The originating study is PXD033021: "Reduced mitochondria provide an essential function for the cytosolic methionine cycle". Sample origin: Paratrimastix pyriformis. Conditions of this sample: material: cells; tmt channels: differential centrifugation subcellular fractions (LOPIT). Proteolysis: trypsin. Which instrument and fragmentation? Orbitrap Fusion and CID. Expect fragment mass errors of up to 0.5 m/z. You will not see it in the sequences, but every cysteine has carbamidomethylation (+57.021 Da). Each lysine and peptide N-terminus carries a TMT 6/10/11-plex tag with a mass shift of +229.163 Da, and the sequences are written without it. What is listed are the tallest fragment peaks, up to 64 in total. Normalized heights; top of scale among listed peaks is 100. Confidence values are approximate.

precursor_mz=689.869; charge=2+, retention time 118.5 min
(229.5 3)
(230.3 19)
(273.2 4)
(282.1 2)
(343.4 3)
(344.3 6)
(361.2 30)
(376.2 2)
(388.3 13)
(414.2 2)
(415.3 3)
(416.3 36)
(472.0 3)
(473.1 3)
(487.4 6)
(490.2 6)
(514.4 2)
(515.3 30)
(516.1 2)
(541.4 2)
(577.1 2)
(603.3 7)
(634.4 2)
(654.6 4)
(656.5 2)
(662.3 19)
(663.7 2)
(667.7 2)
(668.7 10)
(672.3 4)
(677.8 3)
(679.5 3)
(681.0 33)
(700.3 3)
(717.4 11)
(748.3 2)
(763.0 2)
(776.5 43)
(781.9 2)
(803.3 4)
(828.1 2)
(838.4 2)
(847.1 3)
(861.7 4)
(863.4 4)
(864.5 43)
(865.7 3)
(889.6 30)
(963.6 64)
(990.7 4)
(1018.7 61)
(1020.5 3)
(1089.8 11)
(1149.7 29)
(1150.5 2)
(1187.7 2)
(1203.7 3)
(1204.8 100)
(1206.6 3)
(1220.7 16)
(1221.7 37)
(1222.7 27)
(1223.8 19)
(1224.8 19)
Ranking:
* WVFNIEADR, firm, 99%
Elemental formula: C61[13C]4H96N15[15N]O17 | Explained intensity: 68% | Cleavages seen: 8 of 8 | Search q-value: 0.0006 | Source protein: Mitotic spindle checkpoint protein MAD2 (PAPYR_2663, A0ABQ8UNT7) | Position in protein: 100-108 | Protein's organism: Paratrimastix pyriformis | Precursor neutral mass: 1377.723 Da
Peak labels: y3 at 361.2 | y4 at 490.2 | y5 at 603.3 | y6 at 717.4 | y7 at 864.5 | y8 at 963.6 | b1 at 416.3 | b2 at 515.3 | b3 at 662.3 | b4 at 776.5 | b5 at 889.6 | b6 at 1018.7 | b7 at 1089.8 | b8 at 1204.8 | y2-NH3 at 273.2 | y3-H2O at 343.4 | y3-NH3 at 344.3 | b8-NH3 at 1187.7 | a1 at 388.3 | a2 at 487.4 | a3 at 634.4 | a6 at 990.7 | p-H2O++ at 681.0 | b2 iso1 at 516.1